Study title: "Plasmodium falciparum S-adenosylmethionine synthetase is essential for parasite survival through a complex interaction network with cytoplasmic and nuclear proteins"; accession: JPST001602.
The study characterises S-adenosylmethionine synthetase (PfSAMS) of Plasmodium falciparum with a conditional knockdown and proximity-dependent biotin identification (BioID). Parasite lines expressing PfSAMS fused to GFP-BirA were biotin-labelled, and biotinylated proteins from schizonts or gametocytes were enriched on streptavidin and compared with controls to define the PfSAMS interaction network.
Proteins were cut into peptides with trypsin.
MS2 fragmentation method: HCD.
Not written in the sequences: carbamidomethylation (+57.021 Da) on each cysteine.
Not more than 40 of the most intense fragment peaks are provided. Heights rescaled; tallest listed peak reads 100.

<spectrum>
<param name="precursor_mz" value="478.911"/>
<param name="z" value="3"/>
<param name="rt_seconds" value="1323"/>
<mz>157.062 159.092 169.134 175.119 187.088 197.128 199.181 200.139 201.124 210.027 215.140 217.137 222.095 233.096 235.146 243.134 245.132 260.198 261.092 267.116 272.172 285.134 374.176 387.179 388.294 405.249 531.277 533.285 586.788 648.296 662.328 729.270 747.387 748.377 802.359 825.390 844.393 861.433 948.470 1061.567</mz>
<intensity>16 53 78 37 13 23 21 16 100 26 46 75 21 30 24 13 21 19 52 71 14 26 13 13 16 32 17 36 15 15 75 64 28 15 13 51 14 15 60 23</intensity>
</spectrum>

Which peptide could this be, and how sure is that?
IMELSNDEDKIK
Conf.: 99%

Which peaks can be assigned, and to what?
260.198  y2+
388.294  y3+
747.387  y6+
861.433  y7+
948.470  y8+
531.277  y9++
245.132  b2+
374.176  b3+
586.788  y10-H2O++
217.137  a2+

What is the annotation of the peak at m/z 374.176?
m/z 374.176 corresponds to b3+, i.e. the first 3 residues (IME), charge 1+.

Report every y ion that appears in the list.
y2, y3, y6, y7, y8 and y9.

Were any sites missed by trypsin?
Missed after K10; count 1.

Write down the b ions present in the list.
b2 and b3.